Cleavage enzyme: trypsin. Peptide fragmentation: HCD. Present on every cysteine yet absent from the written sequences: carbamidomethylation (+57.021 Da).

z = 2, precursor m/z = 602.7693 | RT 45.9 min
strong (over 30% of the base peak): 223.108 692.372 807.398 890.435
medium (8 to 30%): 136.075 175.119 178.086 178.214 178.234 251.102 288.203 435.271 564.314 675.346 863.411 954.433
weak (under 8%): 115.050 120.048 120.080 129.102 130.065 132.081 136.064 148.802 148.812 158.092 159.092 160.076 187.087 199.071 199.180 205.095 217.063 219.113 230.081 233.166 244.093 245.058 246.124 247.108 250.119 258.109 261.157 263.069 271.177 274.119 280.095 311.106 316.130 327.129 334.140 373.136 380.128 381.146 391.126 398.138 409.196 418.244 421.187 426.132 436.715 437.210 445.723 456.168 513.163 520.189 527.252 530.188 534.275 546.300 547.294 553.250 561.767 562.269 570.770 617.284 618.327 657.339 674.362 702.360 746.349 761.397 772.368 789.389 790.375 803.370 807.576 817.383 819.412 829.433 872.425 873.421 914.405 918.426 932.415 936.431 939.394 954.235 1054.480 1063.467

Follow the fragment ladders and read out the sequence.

The precursor has m/z 602.7693 and charge 2+, which gives a neutral mass of 1203.524 Da.

y fragments, read from the C-terminus, starting with one water and one proton (19.018):
y1 175.119: +156.101 = R
y2 288.203: +113.084 = L/I
y3 435.271: +147.068 = F
y4 564.314: +129.043 = E
y5 692.372: +128.058 = Q
y6 807.398: +115.026 = D
y7 954.433: +147.035 = M(+15.99)
Spacing between the final y ion and MH+: 250.10 = maybe S + Y; order not shown

b series | from N-terminus | start H+ (1.007):
b2 251.102: +250.095 = maybe S + Y; order not shown
b3 398.138: +147.036 = M(+15.99)
b4 513.163: +115.025 = D

Sequence with mass gaps: <250.095>M[Oxidation]DQEFLR. L is written for L/I.

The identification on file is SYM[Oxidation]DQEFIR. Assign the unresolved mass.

250.095: SY, 250.095 by calculation
The peptide's calculated mass is 1203.523 Da.

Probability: 99%
Fragment matches:
223.108 a2
890.435 y7-CH4SO
807.398 y6
692.372 y5
175.119 y1
136.075 immonium Y
564.314 y4
954.433 y7
435.271 y3
675.346 y5-NH3
251.102 b2
288.203 y2
263.069 internal-M[Oxidation]D
373.136 internal-DQE
790.375 y6-NH3
334.140 b3-CH4SO
398.138 b3
674.362 y5-H2O
271.177 y2-NH3
418.244 y3-NH3
789.389 y6-H2O
546.300 y4-H2O
244.093 internal-DQ
258.109 internal-QE
120.080 immonium F
380.128 b3-H2O
570.770 precursor-CH4SO++
261.157 internal-FI
391.126 internal-M[Oxidation]DQ
158.092 y1-NH3
311.106 internal-YM[Oxidation]
936.431 y7-H2O
233.166 internal-FI-CO
513.163 b4
426.132 internal-YM[Oxidation]D